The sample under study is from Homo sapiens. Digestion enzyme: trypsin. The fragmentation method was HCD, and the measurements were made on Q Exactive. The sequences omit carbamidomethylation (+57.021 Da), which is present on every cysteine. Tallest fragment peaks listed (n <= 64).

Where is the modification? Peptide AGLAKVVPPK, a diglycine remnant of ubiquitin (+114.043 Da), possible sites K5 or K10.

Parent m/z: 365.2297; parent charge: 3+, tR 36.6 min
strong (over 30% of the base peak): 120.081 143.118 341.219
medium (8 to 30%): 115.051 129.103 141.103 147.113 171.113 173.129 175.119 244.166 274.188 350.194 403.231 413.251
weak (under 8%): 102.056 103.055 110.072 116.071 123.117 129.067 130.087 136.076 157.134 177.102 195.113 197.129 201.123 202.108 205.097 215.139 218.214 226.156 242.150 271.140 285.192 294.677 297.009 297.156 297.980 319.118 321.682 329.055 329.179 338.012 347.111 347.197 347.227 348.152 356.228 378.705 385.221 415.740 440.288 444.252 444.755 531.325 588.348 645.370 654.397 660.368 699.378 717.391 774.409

Evidence: y3(2+) at 171.113, y2 at 244.166 and y3 at 341.219. Fits K5. Does not fit K10. K5 bears the modification, and the peptide is AGLAK(+114.04)VVPPK.

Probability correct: 0.99
Peak labels: 129.067 b2; 129.103 y1-H2O; 130.087 y1-NH3; 147.113 y1; 171.113 y3(2+); 226.156 y2-H2O; 242.150 b3; 244.166 y2; 341.219 y3; 440.288 y4; 654.397 b6